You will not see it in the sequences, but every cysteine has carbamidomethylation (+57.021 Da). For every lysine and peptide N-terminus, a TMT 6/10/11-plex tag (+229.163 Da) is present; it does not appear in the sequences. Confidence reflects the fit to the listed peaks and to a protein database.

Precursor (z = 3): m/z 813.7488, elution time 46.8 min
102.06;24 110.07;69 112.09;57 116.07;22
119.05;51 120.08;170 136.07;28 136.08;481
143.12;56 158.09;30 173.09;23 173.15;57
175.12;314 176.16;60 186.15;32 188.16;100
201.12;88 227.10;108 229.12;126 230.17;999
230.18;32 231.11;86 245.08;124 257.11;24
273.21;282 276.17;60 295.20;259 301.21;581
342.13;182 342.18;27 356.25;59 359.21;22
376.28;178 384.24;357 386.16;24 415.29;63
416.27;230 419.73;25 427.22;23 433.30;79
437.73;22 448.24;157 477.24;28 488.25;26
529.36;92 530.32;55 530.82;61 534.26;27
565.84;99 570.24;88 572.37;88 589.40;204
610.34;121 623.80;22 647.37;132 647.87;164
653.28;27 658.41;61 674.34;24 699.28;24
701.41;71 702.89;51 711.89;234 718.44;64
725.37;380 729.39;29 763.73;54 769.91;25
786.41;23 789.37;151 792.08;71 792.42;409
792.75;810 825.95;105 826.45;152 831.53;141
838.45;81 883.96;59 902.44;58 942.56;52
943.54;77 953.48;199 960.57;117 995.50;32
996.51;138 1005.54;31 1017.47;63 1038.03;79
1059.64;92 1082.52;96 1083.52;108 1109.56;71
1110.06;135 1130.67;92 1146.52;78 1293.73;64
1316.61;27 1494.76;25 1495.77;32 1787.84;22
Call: AM(+15.99)PEDIDEYAVEIEGKR [high, 90%]
Theoretical neutral mass: 2438.2405 Da
Precursor error: -6.5 ppm
Share of listed intensity explained: 76%
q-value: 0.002
Protein: Titin (Ttn, A2ASS6)
Protein positions: 13158-13174
Species: Mus musculus
Neutral mass: 2438.225 Da
Termini: one end was not made by the enzyme
Order not fixed by the main ion series: P3-E4, G15-K16
Ion assignments: 102.06 (Imm-E), 112.09 (Imm-R-NH3), 136.08 (Imm-Y), 158.09 (y1-NH3), 175.12 (y1), 230.17 (cleaved tag), 273.21 (a1), 295.20 (y3++), 301.21 (b1), 342.13 (internal-PED), 384.24 (b2-CH4SO), 416.27 (y5++), 448.24 (b2), 530.32 (y7++), 530.82 (y7++ isotope), 565.84 (y8++), 570.24 (internal-PEDID), 572.37 (y3-NH3), 589.40 (y3), 610.34 (b4-CH4SO), 647.37 (y9++), 647.87 (y9++ isotope), 674.34 (b4), 699.28 (internal-PEDIDE), 701.41 (y4-NH3), 702.89 (y10-H2O++), 711.89 (y10++), 718.44 (y4), 725.37 (b5-CH4SO), 789.37 (b5), 792.42 (p-CH4SO+++), 792.75 (p-CH4SO+++ isotope), 825.95 (y12++), 826.45 (y12++ isotope), 831.53 (y5), 838.45 (b6-CH4SO), 902.44 (b6), 942.56 (y6-H2O), 943.54 (y6-NH3), 953.48 (b7-CH4SO), 960.57 (y6), 996.51 (y15++), 1017.47 (b7), 1059.64 (y7), 1082.52 (b8-CH4SO), 1083.52 (b8-CH4SO isotope), 1130.67 (y8), 1146.52 (b8), 1293.73 (y9), 1316.61 (b10-CH4SO)

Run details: Sample organism: Mus musculus. Conditions of this sample: strain: C57BL/6 background; material: tibialis anterior muscle; health: mixed: healthy and Duchenne muscular dystrophy models; time: 80 weeks of age; multiplexed genotypes: wild type, mdx, mdx52 (3 mice each); fraction: IEF fraction 26. Protease for the digest: trypsin. Instrument = Q Exactive; fragmentation = HCD.